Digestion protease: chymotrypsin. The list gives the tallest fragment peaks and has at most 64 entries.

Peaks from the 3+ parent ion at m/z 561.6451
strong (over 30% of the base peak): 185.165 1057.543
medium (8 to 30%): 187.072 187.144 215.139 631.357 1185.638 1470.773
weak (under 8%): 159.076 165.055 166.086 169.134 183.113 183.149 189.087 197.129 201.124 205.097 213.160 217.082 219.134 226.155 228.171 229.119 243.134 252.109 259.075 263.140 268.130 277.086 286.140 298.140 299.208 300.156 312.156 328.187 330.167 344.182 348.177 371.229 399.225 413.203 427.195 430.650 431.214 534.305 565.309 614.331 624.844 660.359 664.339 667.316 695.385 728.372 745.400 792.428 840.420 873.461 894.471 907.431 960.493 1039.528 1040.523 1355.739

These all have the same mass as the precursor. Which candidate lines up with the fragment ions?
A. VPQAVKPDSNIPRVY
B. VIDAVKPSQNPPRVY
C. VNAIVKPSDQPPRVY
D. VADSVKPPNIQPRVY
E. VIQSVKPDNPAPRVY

B, sequence VIDAVKPSQNPPRVY. Looking at matched b and y ions, we get 3 for A, 13 for B, 3 for C, 3 for D and 4 for E.

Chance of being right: 0.99
Fragment ions:
* 534.305 = y4
* 631.357 = y5 +P
* 745.400 = y6 +N
* 873.461 = y7 +Q
* 960.493 = y8 +S
* 1057.543 = y9 +P
* 1185.638 = y10 +K
* 1355.739 = y12 +AV
* 1470.773 = y13 +D
* 792.428 = y14++ +I
* 213.160 = b2 +VI
* 328.187 = b3 +D
* 399.225 = b4 +A
* 263.140 = y2-H2O
* 614.331 = y5-NH3
* 728.372 = y6-NH3
* 1039.528 = y9-H2O
* 1040.523 = y9-NH3
* 185.165 = a2
* 371.229 = a4
* 159.076 = int. DA-CO
* 187.072 = int. DA
* 201.124 = int. ID-CO
* 226.155 = int. KP
* 228.171 = int. VK
* 229.119 = int. ID
* 286.140 = int. DAV
* 299.208 = int. AVK
* 300.156 = int. IDA
* 427.195 = int. PSQN